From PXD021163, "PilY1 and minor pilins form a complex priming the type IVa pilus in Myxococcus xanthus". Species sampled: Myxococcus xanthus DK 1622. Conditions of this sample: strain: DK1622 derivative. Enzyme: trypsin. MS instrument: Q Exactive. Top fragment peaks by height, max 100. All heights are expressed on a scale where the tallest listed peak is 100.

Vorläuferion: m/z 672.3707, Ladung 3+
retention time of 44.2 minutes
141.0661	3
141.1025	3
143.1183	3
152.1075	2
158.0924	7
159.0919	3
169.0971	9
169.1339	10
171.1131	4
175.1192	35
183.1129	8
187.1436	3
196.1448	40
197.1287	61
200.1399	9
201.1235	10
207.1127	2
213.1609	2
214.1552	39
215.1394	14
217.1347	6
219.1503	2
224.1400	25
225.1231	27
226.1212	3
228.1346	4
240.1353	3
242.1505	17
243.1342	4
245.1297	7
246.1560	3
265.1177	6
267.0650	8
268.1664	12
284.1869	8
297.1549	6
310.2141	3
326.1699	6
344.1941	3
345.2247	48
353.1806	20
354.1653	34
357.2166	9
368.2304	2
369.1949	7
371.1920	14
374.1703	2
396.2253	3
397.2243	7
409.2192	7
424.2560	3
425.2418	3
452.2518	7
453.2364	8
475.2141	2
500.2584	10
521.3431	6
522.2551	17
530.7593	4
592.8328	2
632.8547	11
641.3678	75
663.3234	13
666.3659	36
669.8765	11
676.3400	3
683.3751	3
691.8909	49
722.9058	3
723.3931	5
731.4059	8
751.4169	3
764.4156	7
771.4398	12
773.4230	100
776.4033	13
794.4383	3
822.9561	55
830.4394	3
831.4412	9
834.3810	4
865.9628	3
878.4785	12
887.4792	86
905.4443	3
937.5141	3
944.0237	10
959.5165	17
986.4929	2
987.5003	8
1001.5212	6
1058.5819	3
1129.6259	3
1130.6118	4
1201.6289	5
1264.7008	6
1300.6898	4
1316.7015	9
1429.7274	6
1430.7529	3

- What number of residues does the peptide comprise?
  Number of residues: 18.

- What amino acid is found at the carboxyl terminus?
  The residue is arginine (R).

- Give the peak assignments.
  y(1) at 175.12, y(2) at 246.16, y(3) at 345.22, y(7) at 771.44, y(12)++ at 641.37, y(13)++ at 691.89, y(14)++ at 773.42, y(15)++ at 822.96, y(16)++ at 887.48, y(17)++ at 944.02, b(2) at 242.15, b(3) at 371.19, y(1)-NH3 at 158.09, y(12)-NH3 at 1264.70, y(12)-NH3++ at 632.85, y(13)-NH3++ at 683.38, y(14)-H2O++ at 764.42, y(16)-H2O++ at 878.48, b(2)-H2O at 224.14, b(2)-NH3 at 225.12, b(3)-H2O at 353.18, b(3)-NH3 at 354.17, b(4)-H2O at 452.25, b(4)-NH3 at 453.24, a(2) at 214.16, parent-H2O+++ at 666.37, int(GL-CO) at 143.12, int(GL) at 171.11, int(LT-CO) at 187.14, int(LT-H2O) at 197.13, int(LT) at 215.14, int(LE) at 243.13, int(YT) at 265.12

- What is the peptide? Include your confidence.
  QLEVYTPSGLRPLTDVAR (0.99)